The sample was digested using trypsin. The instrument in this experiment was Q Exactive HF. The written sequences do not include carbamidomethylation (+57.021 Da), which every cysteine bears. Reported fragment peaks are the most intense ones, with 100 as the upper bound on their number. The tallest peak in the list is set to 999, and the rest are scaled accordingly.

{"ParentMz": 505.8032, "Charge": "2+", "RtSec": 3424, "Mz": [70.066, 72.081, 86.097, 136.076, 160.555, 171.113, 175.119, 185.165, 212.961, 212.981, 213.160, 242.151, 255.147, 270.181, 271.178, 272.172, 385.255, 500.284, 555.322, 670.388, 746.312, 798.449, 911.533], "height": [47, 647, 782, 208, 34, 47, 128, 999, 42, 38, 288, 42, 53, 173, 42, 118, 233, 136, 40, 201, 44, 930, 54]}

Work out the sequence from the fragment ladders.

At charge 2+, a precursor m/z of 505.8032 gives a neutral mass of 1009.592 Da.

The y-ion series, read from the C-terminus, with a start of 19.018 (water plus a proton):
y1 175.119: +156.101 = R
y2 272.172: +97.053 = P
y3 385.255: +113.083 = L/I
y4 500.284: +115.029 = D
y6 670.388: +170.104 = a gap, perhaps A + V, or G + L/I
y ion 798.449: +128.061 = a gap, perhaps Q, or A + G
y ion 911.533: +113.084 = L/I
From the end of the y ladder to the whole peptide (MH+): 99.07 = V

From the N-terminus, the b series, with one proton (1.007) as its origin:
b2 213.160: +212.153 = a gap, perhaps L/I + V
b3 270.181: +57.021 = G

Joining the ladders at b 270.181 and y 670.388: 71.04 = A

Result: VLGA(170.104 Da)DLPR, incomplete where a mass is shown. Any L could be I.

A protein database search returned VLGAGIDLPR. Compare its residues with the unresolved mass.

GI accounts for the 170.104 gap (calc. 170.106).
Its calculated mass is 1009.592 Da, and the precursor gives 1009.592.

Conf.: 0.99
Fragment annotation: a2+ 185.165; y8+ 798.449; immonium L/I 86.097; immonium V 72.081; b2+ 213.160; y3+ 385.255; y6+ 670.388; b3+ 270.181; y4+ 500.284; y1+ 175.119; y2+ 272.172; y9+ 911.533; y2-NH3+ 255.147; immonium P 70.066; int(LG) 171.113; int(LGA) 242.151